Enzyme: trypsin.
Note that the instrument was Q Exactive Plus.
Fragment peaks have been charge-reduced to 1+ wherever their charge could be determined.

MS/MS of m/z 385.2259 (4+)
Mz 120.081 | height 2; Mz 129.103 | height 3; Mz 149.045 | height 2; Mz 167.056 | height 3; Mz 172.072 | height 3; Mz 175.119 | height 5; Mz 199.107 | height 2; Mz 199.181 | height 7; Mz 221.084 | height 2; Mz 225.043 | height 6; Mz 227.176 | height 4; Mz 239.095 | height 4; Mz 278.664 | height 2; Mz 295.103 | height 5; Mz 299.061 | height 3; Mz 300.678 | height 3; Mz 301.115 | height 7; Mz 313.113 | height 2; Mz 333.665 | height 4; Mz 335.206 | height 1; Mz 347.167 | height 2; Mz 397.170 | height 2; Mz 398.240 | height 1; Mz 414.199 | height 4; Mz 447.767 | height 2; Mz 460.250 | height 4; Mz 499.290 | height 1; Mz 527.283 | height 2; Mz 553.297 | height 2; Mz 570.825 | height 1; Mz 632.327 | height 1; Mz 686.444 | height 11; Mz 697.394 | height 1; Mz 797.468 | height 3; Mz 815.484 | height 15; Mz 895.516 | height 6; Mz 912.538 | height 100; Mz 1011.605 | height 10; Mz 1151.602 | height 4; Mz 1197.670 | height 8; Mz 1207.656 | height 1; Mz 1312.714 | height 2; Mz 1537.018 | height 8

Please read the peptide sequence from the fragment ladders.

In neutral form, the 4+ precursor at m/z 385.2259 has a mass of 1536.874 Da.

Beginning at water plus a proton (19.018), read the y ions from the C-terminus:
y1 175.119: +156.101 = R
y 686.444: +511.325 = an unread stretch
y 815.484: +129.040 = E
y 912.538: +97.054 = P
y 1011.605: +99.067 = V
y 1197.670: +186.065 = a gap that may be W, or A + D, or E + G (this step gives no order)
From the last y ion to the intact peptide (MH+): 340.21 = an unread stretch

We read the b series from the N-terminus, starting from a proton (1.007):
b2 227.176: +226.169 = maybe L/I + L/I
b4 398.240: +171.064 = a gap that may be G + N (this step gives no order)
b5 527.283: +129.043 = E

Given the precursor mass, the b ion at 227.176 and the y ion at 1197.670 break bonds that are 114.04 apart: N
Given the precursor mass, the b ion at 398.240 and the y ion at 1197.670 break bonds that are 57.02 apart: G

So far the sequence reads <226.169>NGEVPE<511.325>R, with masses in place of the unread parts.

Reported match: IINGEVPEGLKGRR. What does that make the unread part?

- II: calculated 226.168, observed 226.169
- GLKGR: calculated 511.323, observed 511.325
The whole peptide comes to 1536.874 Da, against 1536.874 measured.

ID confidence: 0.99
Interpreted peaks: internal NG = 172.072, y1 = 175.119, a2 = 199.181, b2 = 227.176, internal NGE = 301.115, b4 = 398.240, internal INGE = 414.199, y8-H2O++ = 447.767, a5 = 499.290, b5 = 527.283, y10++ = 570.825, y6 = 686.444, y7-H2O = 797.468, y7 = 815.484, y8-NH3 = 895.516, y8 = 912.538, y9 = 1011.605, y11 = 1197.670